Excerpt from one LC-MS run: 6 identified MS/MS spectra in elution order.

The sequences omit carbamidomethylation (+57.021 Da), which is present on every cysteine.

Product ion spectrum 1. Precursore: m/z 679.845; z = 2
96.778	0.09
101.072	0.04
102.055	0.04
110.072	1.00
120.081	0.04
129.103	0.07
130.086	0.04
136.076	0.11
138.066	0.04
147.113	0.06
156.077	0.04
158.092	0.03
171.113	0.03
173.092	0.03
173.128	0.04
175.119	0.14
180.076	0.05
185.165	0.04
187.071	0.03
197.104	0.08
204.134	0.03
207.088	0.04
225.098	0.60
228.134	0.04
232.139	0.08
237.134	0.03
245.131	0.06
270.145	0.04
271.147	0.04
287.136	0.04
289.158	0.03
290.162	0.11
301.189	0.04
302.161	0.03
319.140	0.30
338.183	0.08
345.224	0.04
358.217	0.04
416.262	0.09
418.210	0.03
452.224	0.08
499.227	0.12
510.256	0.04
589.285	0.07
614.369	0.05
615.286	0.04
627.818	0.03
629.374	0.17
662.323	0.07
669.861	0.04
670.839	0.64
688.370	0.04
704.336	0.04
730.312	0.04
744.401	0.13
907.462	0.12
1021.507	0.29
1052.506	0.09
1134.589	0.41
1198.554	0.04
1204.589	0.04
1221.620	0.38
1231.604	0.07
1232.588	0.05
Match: HSLNYDNVALGR (confident)
Assignments:
110.072 → imm H
136.076 → imm Y
158.092 → y1-NH3
171.113 → internal-VA
175.119 → y1
197.104 → a2
207.088 → b2-H2O
225.098 → b2
228.134 → internal-LN
232.139 → y2
338.183 → b3
345.224 → y3
416.262 → y4
452.224 → b4
499.227 → b9-NH3 2+
615.286 → b5
629.374 → y6
670.839 → precursor-H2O 2+
730.312 → b6
744.401 → y7
907.462 → y8
1021.507 → y9
1134.589 → y10
1204.589 → y11-NH3
1221.620 → y11

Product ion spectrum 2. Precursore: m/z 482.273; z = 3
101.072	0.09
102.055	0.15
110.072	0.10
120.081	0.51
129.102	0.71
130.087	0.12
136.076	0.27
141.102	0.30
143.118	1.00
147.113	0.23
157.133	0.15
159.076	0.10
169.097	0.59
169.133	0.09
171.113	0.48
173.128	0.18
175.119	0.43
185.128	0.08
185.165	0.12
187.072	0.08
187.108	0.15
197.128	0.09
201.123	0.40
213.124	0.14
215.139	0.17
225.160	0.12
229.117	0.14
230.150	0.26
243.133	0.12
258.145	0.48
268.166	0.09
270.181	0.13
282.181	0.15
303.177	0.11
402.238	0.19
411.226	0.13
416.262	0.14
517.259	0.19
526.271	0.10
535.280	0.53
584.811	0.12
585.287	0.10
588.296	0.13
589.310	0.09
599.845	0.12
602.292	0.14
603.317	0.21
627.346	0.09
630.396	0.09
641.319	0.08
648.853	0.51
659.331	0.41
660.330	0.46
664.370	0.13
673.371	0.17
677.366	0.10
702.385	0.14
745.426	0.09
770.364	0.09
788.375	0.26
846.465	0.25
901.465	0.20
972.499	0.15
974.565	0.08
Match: VEELKTDTLLQR (confident)
Assignments:
101.072 → imm Q
102.055 → imm E
175.119 → y1
201.123 → a2
229.117 → b2
303.177 → y2
416.262 → y3
599.845 → y10-H2O 2+
627.346 → b11-NH3 2+
630.396 → y5
664.370 → y11-H2O 2+
673.371 → y11 2+
745.426 → y6
846.465 → y7
974.565 → y8

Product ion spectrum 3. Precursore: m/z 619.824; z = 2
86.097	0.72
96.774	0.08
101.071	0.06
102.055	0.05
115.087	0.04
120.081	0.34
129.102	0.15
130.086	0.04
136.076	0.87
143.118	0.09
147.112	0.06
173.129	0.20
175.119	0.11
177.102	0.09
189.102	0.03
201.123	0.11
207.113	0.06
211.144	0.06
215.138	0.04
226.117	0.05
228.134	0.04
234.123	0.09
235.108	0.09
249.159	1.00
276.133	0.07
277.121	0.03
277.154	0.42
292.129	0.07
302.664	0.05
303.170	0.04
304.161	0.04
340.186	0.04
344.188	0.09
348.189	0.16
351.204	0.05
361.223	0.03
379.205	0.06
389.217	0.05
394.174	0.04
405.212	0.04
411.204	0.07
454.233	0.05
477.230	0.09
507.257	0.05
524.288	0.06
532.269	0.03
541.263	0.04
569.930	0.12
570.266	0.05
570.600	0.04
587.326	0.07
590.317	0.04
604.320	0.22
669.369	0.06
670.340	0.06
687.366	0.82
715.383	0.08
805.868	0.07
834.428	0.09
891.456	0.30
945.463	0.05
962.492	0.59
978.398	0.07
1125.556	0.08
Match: LYAGFPLENSK (confident)
Assignments:
86.097 → imm L/I
102.055 → imm E
120.081 → imm F
129.102 → y1-H2O
130.086 → y1-NH3
136.076 → imm Y
147.112 → y1
207.113 → internal-YA-CO
211.144 → internal-PL
235.108 → internal-YA
249.159 → a2
276.133 → internal-AGF
277.154 → b2
292.129 → internal-YAG
340.186 → internal-PLE
344.188 → y6 2+
348.189 → b3
405.212 → b4
477.230 → y4
541.263 → internal-PLENS
590.317 → y5
670.340 → y6-NH3
687.366 → y6
834.428 → y7
891.456 → b8
945.463 → y9-NH3
962.492 → y9
1125.556 → y10

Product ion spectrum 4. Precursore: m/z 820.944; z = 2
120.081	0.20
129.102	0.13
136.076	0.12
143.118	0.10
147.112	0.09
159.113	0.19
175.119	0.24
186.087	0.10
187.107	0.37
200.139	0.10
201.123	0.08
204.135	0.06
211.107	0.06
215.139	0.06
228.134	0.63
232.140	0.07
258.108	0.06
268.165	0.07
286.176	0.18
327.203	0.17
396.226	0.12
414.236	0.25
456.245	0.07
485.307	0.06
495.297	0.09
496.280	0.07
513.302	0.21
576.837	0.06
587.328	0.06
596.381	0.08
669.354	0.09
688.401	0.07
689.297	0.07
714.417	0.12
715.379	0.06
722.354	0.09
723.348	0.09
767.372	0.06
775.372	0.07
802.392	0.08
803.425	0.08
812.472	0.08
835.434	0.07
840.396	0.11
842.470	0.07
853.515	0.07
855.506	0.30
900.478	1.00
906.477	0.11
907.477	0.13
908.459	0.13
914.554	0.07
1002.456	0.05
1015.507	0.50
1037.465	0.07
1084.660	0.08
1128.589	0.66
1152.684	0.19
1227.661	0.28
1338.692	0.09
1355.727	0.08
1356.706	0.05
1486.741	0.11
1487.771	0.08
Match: SVVQVLDPDQTQALK (confident)
Assignments:
129.102 → y1-H2O
147.112 → y1
159.113 → a2
187.107 → b2
200.139 → internal-VQ-CO
228.134 → internal-VQ
268.165 → b3-H2O
286.176 → b3
327.203 → internal-VVQ
396.226 → b4-H2O
414.236 → b4
456.245 → internal-QVLD
485.307 → a5
495.297 → b5-H2O
496.280 → b5-NH3
513.302 → b5
669.354 → y12-H2O 2+
688.401 → y6
803.425 → y7
900.478 → y8
1015.507 → y9
1128.589 → y10
1227.661 → y11
1338.692 → y12-NH3
1355.727 → y12

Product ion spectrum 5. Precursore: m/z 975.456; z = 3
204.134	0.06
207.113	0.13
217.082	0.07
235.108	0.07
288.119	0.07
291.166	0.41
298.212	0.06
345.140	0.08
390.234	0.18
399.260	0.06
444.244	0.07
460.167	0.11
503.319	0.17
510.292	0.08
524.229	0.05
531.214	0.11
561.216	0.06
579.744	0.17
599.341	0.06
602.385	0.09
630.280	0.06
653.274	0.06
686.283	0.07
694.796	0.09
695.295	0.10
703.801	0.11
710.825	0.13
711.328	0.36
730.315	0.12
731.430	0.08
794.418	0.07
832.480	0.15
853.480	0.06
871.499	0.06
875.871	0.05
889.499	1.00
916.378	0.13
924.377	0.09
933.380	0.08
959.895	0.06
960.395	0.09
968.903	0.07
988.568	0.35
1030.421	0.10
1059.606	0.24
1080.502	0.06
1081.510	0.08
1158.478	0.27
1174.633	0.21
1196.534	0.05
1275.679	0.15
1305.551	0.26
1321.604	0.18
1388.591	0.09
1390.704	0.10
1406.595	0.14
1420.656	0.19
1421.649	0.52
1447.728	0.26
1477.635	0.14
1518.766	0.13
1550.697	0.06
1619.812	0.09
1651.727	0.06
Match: SFEQTHGENQFTAGDTDAVGTEVLVSGK (confident)
Assignments:
204.134 → y2
207.113 → a2
217.082 → internal-DT
235.108 → b2
288.119 → internal-TDA
291.166 → y3
345.140 → internal-TAGD
390.234 → y4
399.260 → internal-VLVS
503.319 → y5
579.744 → b10 2+
602.385 → y6
653.274 → b11 2+
694.796 → b12-H2O 2+
695.295 → b12-NH3 2+
703.801 → b12 2+
730.315 → b6
731.430 → y7
832.480 → y8
875.871 → b16 2+
889.499 → y9
916.378 → b8
924.377 → b17-H2O 2+
933.380 → b17 2+
959.895 → b18-H2O 2+
960.395 → b18-NH3 2+
968.903 → b18 2+
988.568 → y10
1030.421 → b9
1059.606 → y11
1158.478 → b10
1174.633 → y12
1275.679 → y13
1305.551 → b11
1388.591 → b12-H2O
1390.704 → y14
1406.595 → b12
1447.728 → y15
1477.635 → b13
1518.766 → y16
1619.812 → y17

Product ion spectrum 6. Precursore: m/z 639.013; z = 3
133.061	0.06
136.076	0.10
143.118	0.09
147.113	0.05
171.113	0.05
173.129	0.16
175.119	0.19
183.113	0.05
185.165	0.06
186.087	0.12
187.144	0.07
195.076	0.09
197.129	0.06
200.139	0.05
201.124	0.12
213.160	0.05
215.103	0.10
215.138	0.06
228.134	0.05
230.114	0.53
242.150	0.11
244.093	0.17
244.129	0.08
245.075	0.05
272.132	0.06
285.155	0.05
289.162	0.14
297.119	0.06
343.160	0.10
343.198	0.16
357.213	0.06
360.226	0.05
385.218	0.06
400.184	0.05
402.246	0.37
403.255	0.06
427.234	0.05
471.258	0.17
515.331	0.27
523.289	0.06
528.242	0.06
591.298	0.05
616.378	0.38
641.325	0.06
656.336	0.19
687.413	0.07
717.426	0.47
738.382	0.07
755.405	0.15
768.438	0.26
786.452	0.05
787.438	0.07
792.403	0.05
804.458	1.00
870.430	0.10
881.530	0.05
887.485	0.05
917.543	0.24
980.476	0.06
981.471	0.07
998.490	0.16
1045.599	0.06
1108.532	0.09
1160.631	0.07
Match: TQLQGQVDQLSTTIINR (confident)
Assignments:
173.129 → internal-LS-CO
175.119 → y1
183.113 → internal-LS-H2O
186.087 → internal-QG
187.144 → internal-TI-CO
197.129 → internal-TI-H2O
200.139 → internal-QV-CO
201.124 → internal-LS
215.103 → internal-VD
215.138 → internal-TI
228.134 → internal-QV
230.114 → b2
242.150 → internal-QL
244.093 → internal-DQ
272.132 → y2-NH3
285.155 → internal-GQV
289.162 → y2
343.160 → internal-QVD
343.198 → b3
385.218 → y3-NH3
400.184 → internal-GQVD
402.246 → y3
427.234 → internal-QLQG
471.258 → b4
515.331 → y4
616.378 → y5
656.336 → b6
717.426 → y6
738.382 → b7-NH3
755.405 → b7
786.452 → y7-H2O
787.438 → y7-NH3
804.458 → y7
870.430 → b8
917.543 → y8
980.476 → b9-H2O
981.471 → b9-NH3
998.490 → b9
1045.599 → y9
1160.631 → y10

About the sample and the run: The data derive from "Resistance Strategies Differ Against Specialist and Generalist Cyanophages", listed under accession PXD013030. Experimental condition: organism: Synechococcus; treatment: cyanophage infection. Protease: trypsin. Acquisition details: instrument Q Exactive, fragmentation HCD.